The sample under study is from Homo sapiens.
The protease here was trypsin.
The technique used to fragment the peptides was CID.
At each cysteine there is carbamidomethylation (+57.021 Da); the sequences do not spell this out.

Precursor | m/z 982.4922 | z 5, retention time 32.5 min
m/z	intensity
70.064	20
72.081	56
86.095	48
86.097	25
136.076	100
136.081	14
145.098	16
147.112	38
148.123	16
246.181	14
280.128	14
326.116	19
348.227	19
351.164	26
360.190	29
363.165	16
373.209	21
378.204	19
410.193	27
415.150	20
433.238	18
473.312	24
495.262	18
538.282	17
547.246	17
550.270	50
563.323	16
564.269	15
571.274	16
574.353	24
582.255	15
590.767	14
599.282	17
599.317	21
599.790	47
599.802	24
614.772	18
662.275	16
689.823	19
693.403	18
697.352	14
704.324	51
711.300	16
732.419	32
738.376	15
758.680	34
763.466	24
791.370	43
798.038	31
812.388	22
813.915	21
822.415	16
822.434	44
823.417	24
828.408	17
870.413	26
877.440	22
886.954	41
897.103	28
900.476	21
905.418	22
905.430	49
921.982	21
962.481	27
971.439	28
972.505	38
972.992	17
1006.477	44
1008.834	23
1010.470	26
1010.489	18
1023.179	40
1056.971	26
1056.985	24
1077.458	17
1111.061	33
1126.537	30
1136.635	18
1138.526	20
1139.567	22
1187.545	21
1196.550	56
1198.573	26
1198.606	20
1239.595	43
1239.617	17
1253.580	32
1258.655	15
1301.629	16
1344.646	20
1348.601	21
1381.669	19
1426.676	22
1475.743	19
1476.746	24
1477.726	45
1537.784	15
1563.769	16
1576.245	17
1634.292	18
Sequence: FLEQQNQVLQTKWELLQQVDTSTRTHN(deam)LEPYFESFINNLR
ID confidence: long shot
Competing matches: FLEQQN(deam)QVLQTKWELLQQVDTSTRTHNLEPYFESFINNLR (long shot)
What each peak is (first sequence): 1139.567 (y9), 1126.537 (y18^2), 822.434 (b13^2), 886.954 (b14^2), 1634.292 (b27^2), 1381.669 (y11-18), 812.388 (y13-18^2), 870.413 (b7-18), 813.915 (b13-17^2), 70.064 (P immonium), 72.081 (V immonium), 86.097 (L/I immonium), 136.076 (Y immonium)